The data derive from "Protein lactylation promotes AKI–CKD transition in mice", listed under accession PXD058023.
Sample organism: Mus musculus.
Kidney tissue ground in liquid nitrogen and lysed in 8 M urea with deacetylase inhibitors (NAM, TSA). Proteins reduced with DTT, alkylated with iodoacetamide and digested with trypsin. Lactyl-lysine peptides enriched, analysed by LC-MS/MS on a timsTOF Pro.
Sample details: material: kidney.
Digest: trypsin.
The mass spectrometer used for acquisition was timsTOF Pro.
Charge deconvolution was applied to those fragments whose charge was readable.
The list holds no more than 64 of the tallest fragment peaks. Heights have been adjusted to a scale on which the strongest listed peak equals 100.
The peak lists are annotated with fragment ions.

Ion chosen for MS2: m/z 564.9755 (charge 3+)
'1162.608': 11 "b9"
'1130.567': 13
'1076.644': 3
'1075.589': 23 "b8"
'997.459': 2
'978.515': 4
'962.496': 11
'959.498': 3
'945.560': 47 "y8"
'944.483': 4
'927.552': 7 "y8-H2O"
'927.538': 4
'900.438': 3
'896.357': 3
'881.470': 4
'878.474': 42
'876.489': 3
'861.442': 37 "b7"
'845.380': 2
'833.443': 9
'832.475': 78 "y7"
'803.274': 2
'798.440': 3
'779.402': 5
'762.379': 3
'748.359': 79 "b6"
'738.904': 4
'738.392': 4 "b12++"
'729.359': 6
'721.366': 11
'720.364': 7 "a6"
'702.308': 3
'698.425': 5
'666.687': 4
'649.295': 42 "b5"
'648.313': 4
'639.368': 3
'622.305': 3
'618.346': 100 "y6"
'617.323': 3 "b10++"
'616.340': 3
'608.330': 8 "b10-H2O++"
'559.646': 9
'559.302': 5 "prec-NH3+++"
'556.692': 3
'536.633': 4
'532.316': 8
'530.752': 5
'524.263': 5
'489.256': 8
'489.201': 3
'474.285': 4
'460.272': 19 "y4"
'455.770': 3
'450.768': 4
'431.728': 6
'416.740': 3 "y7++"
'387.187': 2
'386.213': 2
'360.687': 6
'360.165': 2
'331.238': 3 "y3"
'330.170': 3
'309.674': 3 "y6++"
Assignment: VDRDYVLK(+86.04)SAELAK
Assignment confidence: high
Alternative assignments: none in contention
Precursor error: -2.8 ppm
Intensity explained: 66%
Backbone bonds with an ion: 8 of 13
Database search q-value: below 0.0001
Protein: Protein HTATIP2 (Htatip2, Q9Z2G9)
Position in protein: 107-120
Organism: Mus musculus
Neutral mass: 1691.905 Da